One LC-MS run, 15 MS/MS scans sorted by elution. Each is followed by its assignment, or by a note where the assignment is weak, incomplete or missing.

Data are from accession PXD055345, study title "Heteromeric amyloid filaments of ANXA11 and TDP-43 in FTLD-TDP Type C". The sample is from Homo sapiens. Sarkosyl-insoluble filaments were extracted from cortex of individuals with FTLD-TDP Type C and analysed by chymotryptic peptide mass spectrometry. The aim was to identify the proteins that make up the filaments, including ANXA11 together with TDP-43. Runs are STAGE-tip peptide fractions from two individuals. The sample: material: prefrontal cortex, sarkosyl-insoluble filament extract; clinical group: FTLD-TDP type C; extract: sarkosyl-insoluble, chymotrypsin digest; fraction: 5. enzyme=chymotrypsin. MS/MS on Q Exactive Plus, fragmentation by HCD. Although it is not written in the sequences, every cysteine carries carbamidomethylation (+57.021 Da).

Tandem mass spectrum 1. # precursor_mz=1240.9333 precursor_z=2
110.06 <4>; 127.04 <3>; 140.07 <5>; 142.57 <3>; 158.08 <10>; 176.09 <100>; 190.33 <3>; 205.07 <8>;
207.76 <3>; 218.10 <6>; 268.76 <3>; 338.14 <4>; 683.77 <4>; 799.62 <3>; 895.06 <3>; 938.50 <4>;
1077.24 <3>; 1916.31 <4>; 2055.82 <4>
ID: no confident match

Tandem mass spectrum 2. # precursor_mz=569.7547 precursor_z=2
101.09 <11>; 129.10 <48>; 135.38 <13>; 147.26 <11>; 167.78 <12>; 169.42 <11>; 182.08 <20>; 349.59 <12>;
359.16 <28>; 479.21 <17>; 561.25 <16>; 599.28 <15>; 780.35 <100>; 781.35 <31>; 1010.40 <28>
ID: KDDPRDETY
Estimated probability: 80%
What each peak is:
  182.08 y1
  780.35 y6
  1010.40 y8
  359.16 b3
  479.21 b8++
  561.25 prec-NH3++
  599.28 int PRDET

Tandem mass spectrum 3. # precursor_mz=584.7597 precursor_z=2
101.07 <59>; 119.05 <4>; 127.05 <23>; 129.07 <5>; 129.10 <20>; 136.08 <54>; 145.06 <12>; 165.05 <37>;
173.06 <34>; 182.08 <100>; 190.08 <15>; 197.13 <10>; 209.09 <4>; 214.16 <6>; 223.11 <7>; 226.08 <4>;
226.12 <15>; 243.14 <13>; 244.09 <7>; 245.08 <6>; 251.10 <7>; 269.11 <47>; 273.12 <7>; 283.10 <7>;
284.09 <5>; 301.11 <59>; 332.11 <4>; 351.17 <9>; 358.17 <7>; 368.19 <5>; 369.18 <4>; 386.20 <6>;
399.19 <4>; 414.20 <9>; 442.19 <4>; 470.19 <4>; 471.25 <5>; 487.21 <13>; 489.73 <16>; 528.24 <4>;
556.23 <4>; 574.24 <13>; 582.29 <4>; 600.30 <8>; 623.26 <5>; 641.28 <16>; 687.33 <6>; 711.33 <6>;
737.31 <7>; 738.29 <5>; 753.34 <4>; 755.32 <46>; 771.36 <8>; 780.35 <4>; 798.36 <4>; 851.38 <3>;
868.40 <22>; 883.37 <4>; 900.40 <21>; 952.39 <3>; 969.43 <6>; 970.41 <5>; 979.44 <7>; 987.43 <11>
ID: GDQINKDESY
Estimated probability: 95%
Modifications: none
Elemental formula: C48H73N13O21
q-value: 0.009
What each peak is:
  182.08 y1
  269.11 y2
  641.28 y5
  755.32 y6
  868.40 y7
  173.06 b2
  301.11 b3
  414.20 b4
  528.24 b5
  771.36 b7
  900.40 b8
  987.43 b9
  251.10 y2-H2O
  623.26 y5-H2O
  737.31 y6-H2O
  738.29 y6-NH3
  851.38 y7-NH3
  979.44 y8-NH3
  489.73 y8-H2O++
  283.10 b3-H2O
  284.09 b3-NH3
  753.34 b7-H2O
  883.37 b8-NH3
  442.19 b8-NH3++
  969.43 b9-H2O
  970.41 b9-NH3
  145.06 a2
  273.12 a3
  386.20 a4
  243.14 int NK
  244.09 int DQ
  245.08 int DE
  332.11 int DES
  358.17 int NKD
  471.25 int INKD
  487.21 int NKDE
  101.07 imm. Q
  136.08 imm. Y

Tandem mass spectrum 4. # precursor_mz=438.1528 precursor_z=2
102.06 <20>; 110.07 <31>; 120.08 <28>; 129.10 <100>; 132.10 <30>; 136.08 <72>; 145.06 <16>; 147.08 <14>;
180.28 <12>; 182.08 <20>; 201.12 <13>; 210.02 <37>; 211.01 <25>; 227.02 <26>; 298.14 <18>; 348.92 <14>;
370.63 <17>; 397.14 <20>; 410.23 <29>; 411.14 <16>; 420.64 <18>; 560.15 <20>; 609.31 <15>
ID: unidentified

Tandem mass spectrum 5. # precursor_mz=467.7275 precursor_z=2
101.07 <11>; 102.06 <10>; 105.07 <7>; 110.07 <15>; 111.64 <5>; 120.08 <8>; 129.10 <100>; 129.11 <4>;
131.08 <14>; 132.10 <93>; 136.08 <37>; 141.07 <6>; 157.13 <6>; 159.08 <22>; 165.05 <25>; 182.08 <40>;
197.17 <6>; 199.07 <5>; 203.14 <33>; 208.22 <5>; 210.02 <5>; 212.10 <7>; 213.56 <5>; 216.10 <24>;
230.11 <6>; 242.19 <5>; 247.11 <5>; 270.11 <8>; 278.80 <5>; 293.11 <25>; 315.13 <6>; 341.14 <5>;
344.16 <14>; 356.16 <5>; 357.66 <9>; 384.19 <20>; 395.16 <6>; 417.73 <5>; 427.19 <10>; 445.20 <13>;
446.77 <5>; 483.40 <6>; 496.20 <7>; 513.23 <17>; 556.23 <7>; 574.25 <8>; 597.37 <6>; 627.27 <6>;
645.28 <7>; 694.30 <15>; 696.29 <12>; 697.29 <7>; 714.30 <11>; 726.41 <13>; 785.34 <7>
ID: SQQTEASAL
Estimated probability: 99%
Modifications: none
Elemental formula: C37H63N11O17
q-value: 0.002
What each peak is:
  132.10 y1
  203.14 y2
  216.10 b2
  344.16 b3
  445.20 b4
  574.25 b5
  645.28 b6
  199.07 b2-NH3
  427.19 b4-H2O
  556.23 b5-H2O
  627.27 b6-H2O
  714.30 b7-H2O
  785.34 b8-H2O
  212.10 int ASA-H2O
  230.11 int ASA
  101.07 imm. Q
  102.06 imm. E

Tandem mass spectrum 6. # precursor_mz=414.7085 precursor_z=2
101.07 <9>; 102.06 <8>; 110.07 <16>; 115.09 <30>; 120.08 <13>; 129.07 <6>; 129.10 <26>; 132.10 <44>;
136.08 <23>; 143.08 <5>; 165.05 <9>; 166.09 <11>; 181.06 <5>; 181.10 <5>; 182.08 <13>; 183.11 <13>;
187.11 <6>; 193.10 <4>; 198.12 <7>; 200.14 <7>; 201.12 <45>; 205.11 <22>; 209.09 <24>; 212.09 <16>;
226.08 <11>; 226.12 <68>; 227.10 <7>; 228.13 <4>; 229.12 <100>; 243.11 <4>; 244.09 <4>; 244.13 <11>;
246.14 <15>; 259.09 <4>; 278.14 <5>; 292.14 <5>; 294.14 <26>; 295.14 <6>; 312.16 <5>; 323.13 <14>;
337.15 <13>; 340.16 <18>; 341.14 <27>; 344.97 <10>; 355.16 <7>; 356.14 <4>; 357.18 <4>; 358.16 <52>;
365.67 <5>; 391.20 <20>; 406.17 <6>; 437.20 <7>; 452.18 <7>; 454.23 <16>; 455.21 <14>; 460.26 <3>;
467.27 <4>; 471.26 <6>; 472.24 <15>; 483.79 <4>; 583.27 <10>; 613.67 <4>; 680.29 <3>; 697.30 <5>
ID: VEEPQNL
Estimated probability: 85%
Modifications: none
Elemental formula: C35H57N9O14
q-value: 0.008
What each peak is:
  132.10 y1
  246.14 y2
  471.26 y4
  229.12 b2
  358.16 b3
  455.21 b4
  583.27 b5
  228.13 y2-H2O
  357.18 y3-NH3
  454.23 y4-NH3
  437.20 b4-H2O
  680.29 b6-NH3
  201.12 a2
  337.15 int EPQ-H2O
  340.16 int PQN
  355.16 int EPQ
  356.14 int EEP
  101.07 imm. Q
  102.06 imm. E

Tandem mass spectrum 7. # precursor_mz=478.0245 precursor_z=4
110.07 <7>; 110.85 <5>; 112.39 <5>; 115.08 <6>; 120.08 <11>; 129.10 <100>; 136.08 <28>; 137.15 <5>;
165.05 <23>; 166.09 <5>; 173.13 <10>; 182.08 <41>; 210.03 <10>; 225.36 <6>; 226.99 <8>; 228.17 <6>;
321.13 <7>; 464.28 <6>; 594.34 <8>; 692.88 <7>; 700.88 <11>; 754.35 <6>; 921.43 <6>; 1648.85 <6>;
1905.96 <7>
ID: no reliable match

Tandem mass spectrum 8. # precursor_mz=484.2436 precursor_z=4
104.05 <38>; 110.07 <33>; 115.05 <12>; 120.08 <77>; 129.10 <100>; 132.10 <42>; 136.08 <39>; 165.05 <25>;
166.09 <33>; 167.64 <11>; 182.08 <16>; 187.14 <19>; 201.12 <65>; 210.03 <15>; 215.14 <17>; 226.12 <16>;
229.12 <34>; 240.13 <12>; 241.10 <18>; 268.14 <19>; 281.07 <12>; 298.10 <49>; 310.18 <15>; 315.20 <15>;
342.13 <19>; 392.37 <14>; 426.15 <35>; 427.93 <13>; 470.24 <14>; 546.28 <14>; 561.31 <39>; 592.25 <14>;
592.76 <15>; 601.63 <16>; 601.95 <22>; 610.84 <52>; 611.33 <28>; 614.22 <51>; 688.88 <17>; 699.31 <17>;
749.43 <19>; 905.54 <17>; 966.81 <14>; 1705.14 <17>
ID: unidentified

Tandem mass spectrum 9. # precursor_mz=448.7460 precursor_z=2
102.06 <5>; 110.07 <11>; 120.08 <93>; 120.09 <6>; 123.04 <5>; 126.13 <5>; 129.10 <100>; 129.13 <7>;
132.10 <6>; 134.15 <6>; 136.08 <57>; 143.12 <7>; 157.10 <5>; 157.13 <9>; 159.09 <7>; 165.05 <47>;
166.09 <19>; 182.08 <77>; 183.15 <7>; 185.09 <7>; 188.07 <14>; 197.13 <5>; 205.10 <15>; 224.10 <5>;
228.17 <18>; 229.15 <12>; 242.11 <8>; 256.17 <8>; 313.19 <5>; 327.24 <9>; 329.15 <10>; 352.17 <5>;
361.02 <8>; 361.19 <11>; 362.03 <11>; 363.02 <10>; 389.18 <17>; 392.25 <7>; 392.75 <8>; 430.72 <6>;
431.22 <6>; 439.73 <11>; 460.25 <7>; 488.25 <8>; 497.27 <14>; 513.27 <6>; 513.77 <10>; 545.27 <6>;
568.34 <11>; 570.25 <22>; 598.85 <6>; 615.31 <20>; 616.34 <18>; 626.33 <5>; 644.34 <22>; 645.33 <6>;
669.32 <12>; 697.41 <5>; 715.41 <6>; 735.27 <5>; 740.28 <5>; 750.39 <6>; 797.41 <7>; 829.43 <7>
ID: VKVPSGFY
Estimated probability: 90%
Modifications: none
Elemental formula: C44H65N9O11
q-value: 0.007
What each peak is:
  182.08 y1
  329.15 y2
  570.25 y5
  669.32 y6
  797.41 y7
  228.17 b2
  327.24 b3
  256.17 b5++
  568.34 b6
  715.41 b7
  697.41 b7-H2O
  224.10 int PSG-H2O
  242.11 int PSG
  389.18 int PSGF
  120.08 imm. F
  136.08 imm. Y

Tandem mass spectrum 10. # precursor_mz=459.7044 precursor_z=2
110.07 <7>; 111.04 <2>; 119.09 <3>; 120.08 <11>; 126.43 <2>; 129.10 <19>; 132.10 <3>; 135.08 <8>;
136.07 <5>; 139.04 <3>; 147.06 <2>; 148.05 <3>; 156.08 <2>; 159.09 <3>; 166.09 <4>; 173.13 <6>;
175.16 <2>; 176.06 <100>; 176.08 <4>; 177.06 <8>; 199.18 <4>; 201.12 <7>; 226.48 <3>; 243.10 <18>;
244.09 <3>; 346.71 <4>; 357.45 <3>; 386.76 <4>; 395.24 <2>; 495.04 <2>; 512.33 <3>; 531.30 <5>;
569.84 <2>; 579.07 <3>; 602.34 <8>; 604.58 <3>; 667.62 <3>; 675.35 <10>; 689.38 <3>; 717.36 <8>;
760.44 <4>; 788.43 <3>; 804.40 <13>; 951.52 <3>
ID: no reliable match

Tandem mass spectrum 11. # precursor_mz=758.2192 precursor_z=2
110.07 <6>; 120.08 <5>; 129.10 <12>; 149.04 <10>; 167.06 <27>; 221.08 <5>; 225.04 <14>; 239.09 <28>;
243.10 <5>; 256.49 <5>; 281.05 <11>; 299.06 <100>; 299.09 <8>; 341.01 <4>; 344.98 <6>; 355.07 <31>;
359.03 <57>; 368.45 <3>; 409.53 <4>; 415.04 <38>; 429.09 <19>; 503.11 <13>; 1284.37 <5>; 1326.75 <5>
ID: unknown

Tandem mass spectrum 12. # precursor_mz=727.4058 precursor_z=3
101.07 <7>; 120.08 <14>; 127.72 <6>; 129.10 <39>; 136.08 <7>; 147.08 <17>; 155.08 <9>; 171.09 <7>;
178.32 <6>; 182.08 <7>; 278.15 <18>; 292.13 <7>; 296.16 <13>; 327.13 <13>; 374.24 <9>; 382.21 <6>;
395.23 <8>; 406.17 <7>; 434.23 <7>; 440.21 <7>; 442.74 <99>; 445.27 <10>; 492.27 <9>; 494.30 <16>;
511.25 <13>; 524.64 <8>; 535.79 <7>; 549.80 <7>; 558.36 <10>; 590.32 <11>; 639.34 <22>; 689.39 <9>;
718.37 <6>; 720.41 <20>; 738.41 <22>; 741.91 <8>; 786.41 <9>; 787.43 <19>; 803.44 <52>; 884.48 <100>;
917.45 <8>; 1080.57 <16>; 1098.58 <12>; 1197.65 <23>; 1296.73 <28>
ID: no peptide assigned

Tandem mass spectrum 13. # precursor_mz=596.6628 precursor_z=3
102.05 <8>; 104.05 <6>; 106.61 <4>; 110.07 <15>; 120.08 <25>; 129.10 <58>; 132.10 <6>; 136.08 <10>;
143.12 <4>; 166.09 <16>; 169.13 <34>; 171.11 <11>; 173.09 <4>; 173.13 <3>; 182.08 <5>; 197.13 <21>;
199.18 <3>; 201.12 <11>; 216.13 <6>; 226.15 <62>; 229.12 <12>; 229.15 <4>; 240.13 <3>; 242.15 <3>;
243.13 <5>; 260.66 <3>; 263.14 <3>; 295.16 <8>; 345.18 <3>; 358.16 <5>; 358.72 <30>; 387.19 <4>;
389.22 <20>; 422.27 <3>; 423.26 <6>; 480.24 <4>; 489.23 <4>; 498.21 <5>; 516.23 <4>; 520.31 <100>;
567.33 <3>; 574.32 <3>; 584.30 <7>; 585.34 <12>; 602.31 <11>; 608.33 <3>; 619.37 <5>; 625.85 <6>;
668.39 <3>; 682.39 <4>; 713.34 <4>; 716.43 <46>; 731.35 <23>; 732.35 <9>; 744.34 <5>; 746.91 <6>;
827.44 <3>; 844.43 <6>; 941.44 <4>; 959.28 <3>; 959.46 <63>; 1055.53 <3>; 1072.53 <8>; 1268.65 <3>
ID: SKEGSIEIDIPVPKYL
Estimated probability: 99%
Modifications: none
Elemental formula: C82H134N18O26
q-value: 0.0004
What each peak is:
  132.10 y1
  295.16 y2
  423.26 y3
  520.31 y4
  260.66 y4++
  619.37 y5
  716.43 y6
  358.72 y6++
  216.13 b2
  345.18 b3
  173.09 b3++
  489.23 b5
  602.31 b6
  731.35 b7
  844.43 b8
  959.46 b9
  480.24 b9++
  1268.65 b12
  584.30 b6-H2O
  713.34 b7-H2O
  941.44 b9-H2O
  1055.53 b10-NH3
  574.32 a6
  169.13 int PV-CO
  173.13 int SI-CO
  197.13 int PV
  201.12 int SI
  226.15 int PK
  229.12 int ID
  243.13 int IE
  358.16 int EID
  387.19 int EGSI
  389.22 int PKY
  422.27 int PVPK
  585.34 int PVPKY
  102.05 imm. E
  136.08 imm. Y

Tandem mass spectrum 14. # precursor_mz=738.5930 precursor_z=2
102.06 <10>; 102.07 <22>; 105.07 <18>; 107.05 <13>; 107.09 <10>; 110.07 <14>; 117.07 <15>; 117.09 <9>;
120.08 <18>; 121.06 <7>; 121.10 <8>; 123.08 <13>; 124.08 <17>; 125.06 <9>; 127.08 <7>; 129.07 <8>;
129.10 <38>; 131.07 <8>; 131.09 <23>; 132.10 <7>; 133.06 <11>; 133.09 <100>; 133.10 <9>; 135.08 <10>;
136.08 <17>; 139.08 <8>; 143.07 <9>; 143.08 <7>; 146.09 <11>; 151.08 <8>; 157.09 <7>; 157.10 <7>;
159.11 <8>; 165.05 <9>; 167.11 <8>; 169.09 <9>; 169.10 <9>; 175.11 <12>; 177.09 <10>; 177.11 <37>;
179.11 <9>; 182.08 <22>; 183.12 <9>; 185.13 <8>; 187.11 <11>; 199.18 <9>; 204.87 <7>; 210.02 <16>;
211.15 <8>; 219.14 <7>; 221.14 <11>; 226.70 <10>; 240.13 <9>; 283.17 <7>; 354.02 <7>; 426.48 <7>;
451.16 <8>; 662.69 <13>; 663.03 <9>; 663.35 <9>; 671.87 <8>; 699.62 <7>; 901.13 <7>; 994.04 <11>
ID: no confident match

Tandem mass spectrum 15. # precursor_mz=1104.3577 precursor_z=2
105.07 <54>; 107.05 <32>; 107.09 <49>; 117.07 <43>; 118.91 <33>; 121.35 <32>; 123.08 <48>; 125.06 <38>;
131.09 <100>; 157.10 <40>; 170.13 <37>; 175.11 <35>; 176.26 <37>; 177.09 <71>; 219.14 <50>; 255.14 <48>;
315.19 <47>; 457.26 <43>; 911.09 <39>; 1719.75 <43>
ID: none found